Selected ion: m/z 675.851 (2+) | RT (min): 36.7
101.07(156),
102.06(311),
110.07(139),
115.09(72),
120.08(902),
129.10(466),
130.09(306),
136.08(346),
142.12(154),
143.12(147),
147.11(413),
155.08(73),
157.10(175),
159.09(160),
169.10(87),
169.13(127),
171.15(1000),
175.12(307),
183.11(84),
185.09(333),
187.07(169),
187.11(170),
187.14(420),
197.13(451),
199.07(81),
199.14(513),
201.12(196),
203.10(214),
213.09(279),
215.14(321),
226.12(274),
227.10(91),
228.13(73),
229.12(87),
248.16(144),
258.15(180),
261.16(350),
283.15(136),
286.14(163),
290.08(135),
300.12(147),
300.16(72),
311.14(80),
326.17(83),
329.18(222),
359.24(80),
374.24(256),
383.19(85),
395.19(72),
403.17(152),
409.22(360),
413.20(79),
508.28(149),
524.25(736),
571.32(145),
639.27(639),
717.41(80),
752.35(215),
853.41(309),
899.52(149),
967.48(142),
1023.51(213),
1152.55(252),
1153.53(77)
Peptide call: VVEGLTIN[Deamidated]DFSR (prob. 99%)
PTMs: deamidation on N8; Elemental formula: C59H95N15O21; Share of listed intensity explained: 40%; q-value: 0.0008; Protein match: Malate dehydrogenase, cytoplasmic (MDH1, Q7YRU4); Residues: 299-310; Measured neutral mass: 1349.687 Da
What each peak is:
101.07(156) [?],
102.06(311) [immonium E],
110.07(139) [?],
115.09(72) [?],
120.08(902) [immonium F],
129.10(466) [?],
130.09(306) [?],
136.08(346) [?],
142.12(154) [?],
143.12(147) [?],
147.11(413) [?],
155.08(73) [?],
157.10(175) [?],
159.09(160) [?],
169.10(87) [?],
169.13(127) [?],
171.15(1000) [a2],
175.12(307) [y1],
183.11(84) [?],
185.09(333) [?],
187.07(169) [?],
187.11(170) [?],
187.14(420) [?],
197.13(451) [?],
199.07(81) [?],
199.14(513) [b2],
201.12(196) [?],
203.10(214) [?],
213.09(279) [?],
215.14(321) [?],
226.12(274) [?],
227.10(91) [?],
228.13(73) [?],
229.12(87) [?],
248.16(144) [?],
258.15(180) [?],
261.16(350) [?],
283.15(136) [?],
286.14(163) [int. VEG],
290.08(135) [?],
300.12(147) [?],
300.16(72) [int. EGL],
311.14(80) [?],
326.17(83) [?],
329.18(222) [?],
359.24(80) [?],
374.24(256) [?],
383.19(85) [?],
395.19(72) [?],
403.17(152) [?],
409.22(360) [y3],
413.20(79) [?],
508.28(149) [?],
524.25(736) [y4],
571.32(145) [?],
639.27(639) [y5],
717.41(80) [?],
752.35(215) [y6],
853.41(309) [y7],
899.52(149) [?],
967.48(142) [?],
1023.51(213) [y9],
1152.55(252) [y10],
1153.53(77) [?]

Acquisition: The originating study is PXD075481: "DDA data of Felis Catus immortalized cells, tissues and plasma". Sample source (organism): Felis catus. Enzyme: trypsin. For these measurements the instrument was Q Exactive HF and fragmentation was done by HCD.